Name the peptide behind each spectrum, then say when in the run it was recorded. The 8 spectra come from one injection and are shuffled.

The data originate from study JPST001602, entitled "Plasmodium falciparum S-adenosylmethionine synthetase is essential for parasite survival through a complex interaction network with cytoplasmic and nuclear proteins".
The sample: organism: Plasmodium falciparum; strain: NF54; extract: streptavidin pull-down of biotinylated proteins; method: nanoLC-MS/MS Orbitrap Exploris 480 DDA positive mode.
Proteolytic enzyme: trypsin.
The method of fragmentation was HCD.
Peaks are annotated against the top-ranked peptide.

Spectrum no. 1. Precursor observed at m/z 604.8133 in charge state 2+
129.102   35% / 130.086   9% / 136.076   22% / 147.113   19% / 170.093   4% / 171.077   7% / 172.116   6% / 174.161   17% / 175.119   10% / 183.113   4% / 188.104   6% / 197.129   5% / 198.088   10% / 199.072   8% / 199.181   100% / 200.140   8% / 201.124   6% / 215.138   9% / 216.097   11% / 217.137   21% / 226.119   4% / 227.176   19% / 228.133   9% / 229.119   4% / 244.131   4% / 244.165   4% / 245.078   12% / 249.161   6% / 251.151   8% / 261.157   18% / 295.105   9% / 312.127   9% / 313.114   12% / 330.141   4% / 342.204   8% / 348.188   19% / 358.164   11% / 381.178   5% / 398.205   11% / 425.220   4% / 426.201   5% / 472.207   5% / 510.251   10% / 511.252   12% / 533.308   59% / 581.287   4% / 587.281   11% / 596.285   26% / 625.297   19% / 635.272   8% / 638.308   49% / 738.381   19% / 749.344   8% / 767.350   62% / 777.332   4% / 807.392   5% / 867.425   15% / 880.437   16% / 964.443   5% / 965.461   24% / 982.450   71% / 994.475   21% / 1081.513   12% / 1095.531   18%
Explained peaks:
* 147.113 = y1+ +K
* 261.157 = y2+ +N
* 348.188 = y3+ +S
* 511.252 = y4+ +Y
* 625.297 = y5+ +N
* 738.381 = y6+ +L
* 867.425 = y7+ +E
* 982.450 = y8+ +D
* 1095.531 = y9+ +L
* 227.176 = b2+ +LL
* 342.204 = b3+ +D
* 129.102 = y1-H2O+
* 130.086 = y1-NH3+
* 244.131 = y2-NH3+
* 964.443 = y8-H2O+
* 199.181 = a2+
* 358.164 = internal LDE
* 472.207 = internal DELN
* 136.076 = Y immonium
ID: LLDELNYSNK (very strong)
Further peaks fit a co-eluting peptide: QSNIEGAFMGR, charge 2, m/z 605.29; its peaks: y1+ 175.119, b2+ 216.097, b3+ 330.141, y4+ 510.251, y5+ 581.287, y6+ 638.308, y7+ 767.350, y8+ 880.437, y9+ 994.475, y10+ 1081.513
Retention time: 25.4 min

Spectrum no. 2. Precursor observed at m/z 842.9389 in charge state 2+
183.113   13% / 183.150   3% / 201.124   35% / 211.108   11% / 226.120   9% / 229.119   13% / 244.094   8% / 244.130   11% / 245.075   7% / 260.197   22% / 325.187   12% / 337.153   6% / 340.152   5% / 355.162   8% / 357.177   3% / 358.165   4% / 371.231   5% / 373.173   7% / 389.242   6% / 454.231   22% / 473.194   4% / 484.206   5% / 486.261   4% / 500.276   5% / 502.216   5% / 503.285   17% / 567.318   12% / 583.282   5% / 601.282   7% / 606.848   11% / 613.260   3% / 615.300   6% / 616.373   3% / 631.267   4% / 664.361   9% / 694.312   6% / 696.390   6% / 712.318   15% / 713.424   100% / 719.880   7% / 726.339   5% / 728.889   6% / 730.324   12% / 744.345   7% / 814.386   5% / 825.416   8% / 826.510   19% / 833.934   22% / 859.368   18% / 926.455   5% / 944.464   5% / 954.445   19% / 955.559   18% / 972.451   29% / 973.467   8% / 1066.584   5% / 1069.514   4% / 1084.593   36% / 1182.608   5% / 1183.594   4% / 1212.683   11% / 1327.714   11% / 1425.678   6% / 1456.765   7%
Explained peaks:
* 260.197 = y2+ +LK
* 389.242 = y3+ +E
* 503.285 = y4+ +N
* 616.373 = y5+ +I
* 713.424 = y6+ +P
* 826.510 = y7+ +I
* 955.559 = y8+ +E
* 1084.593 = y9+ +E
* 1212.683 = y10+ +K
* 606.848 = y10++
* 1327.714 = y11+ +D
* 664.361 = y11++
* 1456.765 = y12+ +E
* 728.889 = y12++
* 229.119 = b2+ +EV
* 358.165 = b3+ +E
* 473.194 = b4+ +D
* 601.282 = b5+ +K
* 730.324 = b6+ +E
* 859.368 = b7+ +E
* 972.451 = b8+ +I
* 1069.514 = b9+ +P
* 1182.608 = b10+ +I
* 1425.678 = b12+ +NE
* 371.231 = y3-H2O+
* 486.261 = y4-NH3+
* 696.390 = y6-NH3+
* 1066.584 = y9-H2O+
* 719.880 = y12-H2O++
* 211.108 = b2-H2O+
* 340.152 = b3-H2O+
* 583.282 = b5-H2O+
* 712.318 = b6-H2O+
* 954.445 = b8-H2O+
* 201.124 = a2+
* 944.464 = a8+
* 833.934 = parent-H2O++
* 244.094 = internal NE
* 244.130 = internal DK
* 325.187 = internal PIN
* 355.162 = internal EDK-H2O
* 357.177 = internal INE
* 373.173 = internal EDK
* 454.231 = internal PINE
* 500.276 = internal KEEI
* 502.216 = internal EDKE
* 567.318 = internal PINEL
ID: EVEDKEEIPINELK (very strong)
Retention time: 26.2 min

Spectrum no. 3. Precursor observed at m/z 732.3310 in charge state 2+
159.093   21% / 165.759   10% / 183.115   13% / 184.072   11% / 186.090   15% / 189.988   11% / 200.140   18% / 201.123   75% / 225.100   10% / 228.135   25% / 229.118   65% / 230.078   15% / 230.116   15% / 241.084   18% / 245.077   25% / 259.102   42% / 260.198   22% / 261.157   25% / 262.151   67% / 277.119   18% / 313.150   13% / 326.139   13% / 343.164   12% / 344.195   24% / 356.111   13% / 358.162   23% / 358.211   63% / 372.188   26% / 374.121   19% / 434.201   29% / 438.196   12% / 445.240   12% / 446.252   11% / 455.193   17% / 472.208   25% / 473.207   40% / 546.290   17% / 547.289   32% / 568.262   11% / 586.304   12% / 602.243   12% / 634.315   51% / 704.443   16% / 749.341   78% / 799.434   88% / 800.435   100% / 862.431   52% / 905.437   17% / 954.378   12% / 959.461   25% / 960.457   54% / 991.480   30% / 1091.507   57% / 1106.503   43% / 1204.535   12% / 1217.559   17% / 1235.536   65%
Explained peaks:
* 262.151 = y2+ +SR
* 434.201 = y4+ +GD
* 547.289 = y5+ +I
* 634.315 = y6+ +S
* 749.341 = y7+ +D
* 862.431 = y8+ +I
* 991.480 = y9+ +E
* 1106.503 = y10+ +D
* 1235.536 = y11+ +E
* 229.118 = b2+ +VE
* 358.162 = b3+ +E
* 201.123 = a2+
* 356.111 = internal EED-H2O
* 374.121 = internal EED
ID: VEEDEIDSIGDSR (very strong)
Retention time: 22.1 min

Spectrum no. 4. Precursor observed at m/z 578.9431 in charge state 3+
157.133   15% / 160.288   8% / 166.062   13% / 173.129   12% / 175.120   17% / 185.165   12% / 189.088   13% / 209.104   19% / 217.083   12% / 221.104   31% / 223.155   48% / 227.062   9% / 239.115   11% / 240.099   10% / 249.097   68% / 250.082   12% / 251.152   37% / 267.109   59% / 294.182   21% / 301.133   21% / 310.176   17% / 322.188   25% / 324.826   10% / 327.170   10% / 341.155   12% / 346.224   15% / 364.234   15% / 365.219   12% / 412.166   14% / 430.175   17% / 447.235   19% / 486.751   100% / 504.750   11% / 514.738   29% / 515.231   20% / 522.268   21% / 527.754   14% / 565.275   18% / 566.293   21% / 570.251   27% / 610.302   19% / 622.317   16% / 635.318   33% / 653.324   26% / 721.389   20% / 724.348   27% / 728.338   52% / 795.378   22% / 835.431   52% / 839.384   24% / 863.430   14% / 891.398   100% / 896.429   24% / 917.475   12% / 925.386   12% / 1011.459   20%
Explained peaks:
* 310.176 = y2+ +YK
* 447.235 = y3+ +H
* 610.302 = y4+ +Y
* 724.348 = y5+ +N
* 795.378 = y6+ +A
* 896.429 = y7+ +T
* 251.152 = b2+ +HI
* 364.234 = b3+ +L
* 566.293 = b5+ +SD
* 653.324 = b6+ +S
* 327.170 = b6++
* 839.384 = b8+ +AD
* 1011.459 = b10+ +TA
* 346.224 = b3-H2O+
* 635.318 = b6-H2O+
* 223.155 = a2+
ID: HILSDSADTANYHYK (very strong)
Retention time: 19.0 min

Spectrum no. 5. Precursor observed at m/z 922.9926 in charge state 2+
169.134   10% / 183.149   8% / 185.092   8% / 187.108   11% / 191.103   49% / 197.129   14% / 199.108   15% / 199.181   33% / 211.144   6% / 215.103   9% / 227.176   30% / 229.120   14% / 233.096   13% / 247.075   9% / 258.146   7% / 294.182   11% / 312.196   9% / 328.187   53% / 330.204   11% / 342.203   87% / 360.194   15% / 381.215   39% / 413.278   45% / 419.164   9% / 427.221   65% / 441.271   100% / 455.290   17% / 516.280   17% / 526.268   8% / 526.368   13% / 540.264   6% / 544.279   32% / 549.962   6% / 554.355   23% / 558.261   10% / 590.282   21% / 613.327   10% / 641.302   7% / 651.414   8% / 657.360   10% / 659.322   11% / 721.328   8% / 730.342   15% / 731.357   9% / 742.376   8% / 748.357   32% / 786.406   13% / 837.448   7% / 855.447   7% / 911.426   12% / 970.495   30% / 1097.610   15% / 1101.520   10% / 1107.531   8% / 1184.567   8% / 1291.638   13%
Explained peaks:
* 191.103 = y2+ +TA
* 748.357 = y7+
* 911.426 = y8+ +Y
* 1107.531 = y10+ +PV
* 1291.638 = y12+ +PS
* 227.176 = b2+ +II
* 342.203 = b3+ +D
* 441.271 = b4+ +V
* 554.355 = b5+ +L
* 651.414 = b6+ +P
* 419.164 = y4-H2O+
* 730.342 = y7-H2O+
* 199.181 = a2+
* 413.278 = a4+
* 169.134 = internal PV-CO
* 183.149 = internal LP-CO
* 185.092 = internal PS
* 187.108 = internal DV-CO
* 197.129 = internal PV
* 199.108 = internal PT
* 211.144 = internal LP
* 215.103 = internal DV
* 229.120 = internal ID
* 233.096 = internal MT
* 247.075 = internal DM
* 328.187 = internal IDV
* 360.194 = internal PVY
* 381.215 = internal PSPV
* 427.221 = internal PTID
* 544.279 = internal PSPVY
* 558.261 = internal PTIDM
ID: IIDVLPSPVYPTIDMTA (very strong)
Retention time: 45.1 min

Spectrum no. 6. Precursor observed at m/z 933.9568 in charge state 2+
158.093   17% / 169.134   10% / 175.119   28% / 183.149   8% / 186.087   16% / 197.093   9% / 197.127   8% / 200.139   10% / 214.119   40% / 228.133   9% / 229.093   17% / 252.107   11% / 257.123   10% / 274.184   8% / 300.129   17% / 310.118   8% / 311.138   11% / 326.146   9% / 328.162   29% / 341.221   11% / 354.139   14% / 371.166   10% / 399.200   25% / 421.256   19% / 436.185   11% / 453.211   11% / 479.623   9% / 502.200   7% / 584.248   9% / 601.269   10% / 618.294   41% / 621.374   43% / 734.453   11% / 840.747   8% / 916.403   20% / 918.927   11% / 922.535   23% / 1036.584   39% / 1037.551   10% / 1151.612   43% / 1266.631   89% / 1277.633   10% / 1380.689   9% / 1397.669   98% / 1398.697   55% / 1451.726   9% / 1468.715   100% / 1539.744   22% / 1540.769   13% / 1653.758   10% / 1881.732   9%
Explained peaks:
* 175.119 = y1+ +R
* 274.184 = y2+ +V
* 421.256 = y3+ +F
* 621.374 = y5+ +SL
* 734.453 = y6+ +I
* 922.535 = y8+ +ST
* 1036.584 = y9+ +N
* 1151.612 = y10+ +D
* 1266.631 = y11+ +D
* 1397.669 = y12+ +M
* 1468.715 = y13+ +A
* 1539.744 = y14+ +A
* 1653.758 = y15+ +N
* 214.119 = b2+ +VN
* 328.162 = b3+ +N
* 399.200 = b4+ +A
* 601.269 = b6+ +AM
* 158.093 = y1-NH3+
* 197.093 = b2-NH3+
* 311.138 = b3-NH3+
* 453.211 = b5-NH3+
* 584.248 = b6-NH3+
* 186.087 = internal NA
* 229.093 = internal NN
* 257.123 = internal NAA
* 300.129 = internal NNA
* 371.166 = internal NNAA
ID: VNNAAMDDNSTISLFVR (very strong)
Retention time: 34.6 min

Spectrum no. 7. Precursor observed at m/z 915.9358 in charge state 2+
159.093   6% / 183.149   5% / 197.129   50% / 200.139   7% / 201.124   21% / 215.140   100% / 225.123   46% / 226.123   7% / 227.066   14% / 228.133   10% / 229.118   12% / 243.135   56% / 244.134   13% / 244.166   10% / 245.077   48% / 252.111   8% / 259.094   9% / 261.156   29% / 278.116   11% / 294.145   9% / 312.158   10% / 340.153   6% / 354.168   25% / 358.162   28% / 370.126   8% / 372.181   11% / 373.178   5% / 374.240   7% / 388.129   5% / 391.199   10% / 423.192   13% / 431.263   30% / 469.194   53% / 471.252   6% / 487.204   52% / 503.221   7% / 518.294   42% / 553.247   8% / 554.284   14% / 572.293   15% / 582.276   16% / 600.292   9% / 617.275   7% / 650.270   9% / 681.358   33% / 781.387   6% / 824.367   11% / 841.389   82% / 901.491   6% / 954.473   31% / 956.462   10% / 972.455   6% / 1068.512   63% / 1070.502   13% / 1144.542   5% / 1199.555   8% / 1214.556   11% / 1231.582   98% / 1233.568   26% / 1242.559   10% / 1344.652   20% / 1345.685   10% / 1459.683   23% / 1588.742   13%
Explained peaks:
* 261.156 = y2+ +NK
* 374.240 = y3+ +L
* 431.263 = y4+ +G
* 518.294 = y5+ +S
* 681.358 = y6+ +Y
* 841.389 = y7+ +C[+57.0215]
* 954.473 = y8+ +I
* 1068.512 = y9+ +N
* 1231.582 = y10+ +Y
* 1459.683 = y12+ +DI
* 1588.742 = y13+ +E
* 243.135 = b2+ +EL
* 372.181 = b3+ +E
* 487.204 = b4+ +D
* 600.292 = b5+ +I
* 824.367 = y7-NH3+
* 1214.556 = y10-NH3+
* 225.123 = b2-H2O+
* 354.168 = b3-H2O+
* 469.194 = b4-H2O+
* 582.276 = b5-H2O+
* 215.140 = a2+
* 572.293 = a5+
* 200.139 = internal NI-CO
* 201.124 = internal DI-CO
* 227.066 = internal ED-H2O
* 228.133 = internal NI
* 229.118 = internal DI
* 245.077 = internal ED
* 278.116 = internal YN
* 340.153 = internal LED-H2O
* 358.162 = internal LED
* 391.199 = internal IYN
ID: ELEDIYNIC[+57.0215]YSGLNK (very strong)
Retention time: 32.3 min

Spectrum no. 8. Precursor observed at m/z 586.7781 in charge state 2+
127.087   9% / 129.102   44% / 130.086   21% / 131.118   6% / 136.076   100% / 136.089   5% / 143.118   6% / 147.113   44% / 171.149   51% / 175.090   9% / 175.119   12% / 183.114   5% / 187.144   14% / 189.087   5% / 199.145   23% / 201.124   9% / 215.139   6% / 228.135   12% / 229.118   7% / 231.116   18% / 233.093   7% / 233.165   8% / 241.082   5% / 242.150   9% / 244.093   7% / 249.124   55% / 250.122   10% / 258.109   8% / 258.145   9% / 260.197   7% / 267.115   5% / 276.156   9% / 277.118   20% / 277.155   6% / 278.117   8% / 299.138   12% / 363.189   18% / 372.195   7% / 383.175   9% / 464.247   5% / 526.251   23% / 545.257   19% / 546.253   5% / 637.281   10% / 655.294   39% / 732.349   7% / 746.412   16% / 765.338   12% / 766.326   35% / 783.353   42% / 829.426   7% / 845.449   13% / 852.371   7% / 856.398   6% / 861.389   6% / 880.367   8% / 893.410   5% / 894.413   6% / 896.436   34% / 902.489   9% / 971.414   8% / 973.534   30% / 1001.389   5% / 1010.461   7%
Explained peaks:
* 147.113 = y1+ +K
* 276.156 = y2+ +E
* 363.189 = y3+ +S
* 526.251 = y4+ +Y
* 655.294 = y5+ +E
* 783.353 = y6+ +Q
* 896.436 = y7+ +I
* 277.118 = b2+ +EF
* 129.102 = y1-H2O+
* 130.086 = y1-NH3+
* 258.145 = y2-H2O+
* 637.281 = y5-H2O+
* 765.338 = y6-H2O+
* 766.326 = y6-NH3+
* 383.175 = y6-H2O++
* 372.195 = b3-H2O+
* 880.367 = b7-NH3+
* 249.124 = a2+
* 242.150 = internal IQ
* 258.109 = internal QE
* 136.076 = Y immonium
ID: EFIQEYSEK (very strong)
Retention time: 21.8 min